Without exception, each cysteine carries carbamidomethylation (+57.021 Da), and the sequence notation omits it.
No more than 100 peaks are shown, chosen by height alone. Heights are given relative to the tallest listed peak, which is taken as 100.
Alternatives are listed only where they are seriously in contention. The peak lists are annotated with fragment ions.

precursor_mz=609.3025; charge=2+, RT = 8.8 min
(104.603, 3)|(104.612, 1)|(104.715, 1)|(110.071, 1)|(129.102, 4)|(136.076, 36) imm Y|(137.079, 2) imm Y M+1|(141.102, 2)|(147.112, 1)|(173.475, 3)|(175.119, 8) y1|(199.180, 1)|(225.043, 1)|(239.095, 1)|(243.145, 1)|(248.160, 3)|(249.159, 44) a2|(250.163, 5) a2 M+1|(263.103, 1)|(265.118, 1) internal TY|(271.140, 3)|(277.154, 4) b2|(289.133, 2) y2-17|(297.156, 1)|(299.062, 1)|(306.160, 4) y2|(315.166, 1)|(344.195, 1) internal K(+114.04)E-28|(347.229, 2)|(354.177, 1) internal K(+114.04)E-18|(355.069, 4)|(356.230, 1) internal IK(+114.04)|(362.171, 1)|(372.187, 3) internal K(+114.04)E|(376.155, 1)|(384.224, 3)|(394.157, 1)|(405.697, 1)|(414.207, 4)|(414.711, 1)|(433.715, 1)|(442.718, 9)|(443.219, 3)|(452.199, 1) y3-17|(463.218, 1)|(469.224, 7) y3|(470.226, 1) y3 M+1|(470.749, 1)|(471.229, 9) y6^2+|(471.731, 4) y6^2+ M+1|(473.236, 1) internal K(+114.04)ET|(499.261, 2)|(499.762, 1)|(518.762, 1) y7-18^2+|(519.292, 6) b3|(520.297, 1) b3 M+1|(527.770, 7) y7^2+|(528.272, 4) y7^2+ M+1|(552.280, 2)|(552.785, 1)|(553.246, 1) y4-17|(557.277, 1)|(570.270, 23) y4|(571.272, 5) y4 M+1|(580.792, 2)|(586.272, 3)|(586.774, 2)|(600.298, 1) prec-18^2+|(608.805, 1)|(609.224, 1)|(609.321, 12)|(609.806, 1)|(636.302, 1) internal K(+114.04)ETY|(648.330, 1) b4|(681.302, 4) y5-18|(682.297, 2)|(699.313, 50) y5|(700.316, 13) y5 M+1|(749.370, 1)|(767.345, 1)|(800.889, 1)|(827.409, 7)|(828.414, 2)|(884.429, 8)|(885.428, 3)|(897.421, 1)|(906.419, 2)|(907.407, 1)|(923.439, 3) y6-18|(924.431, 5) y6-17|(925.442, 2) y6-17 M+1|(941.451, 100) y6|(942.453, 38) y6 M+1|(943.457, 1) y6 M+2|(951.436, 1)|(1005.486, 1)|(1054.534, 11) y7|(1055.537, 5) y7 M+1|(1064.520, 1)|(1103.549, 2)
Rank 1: YIK(+114.04)ETYMR 99%
Molecular formula: C54H84N14O16S | Monoisotopic mass: 1216.5910 Da | Precursor mass error: -0.5 ppm | Intensity explained: 77% | Bond coverage: 7 of 7 | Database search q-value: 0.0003 | Residues whose order the peaks leave open: none

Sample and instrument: The sample comes from Mus musculus. Recorded for this sample: material: liver tissue; health: tumour-adjacent tissue. The protease used was trypsin. Data were collected with HCD fragmentation on Orbitrap Fusion.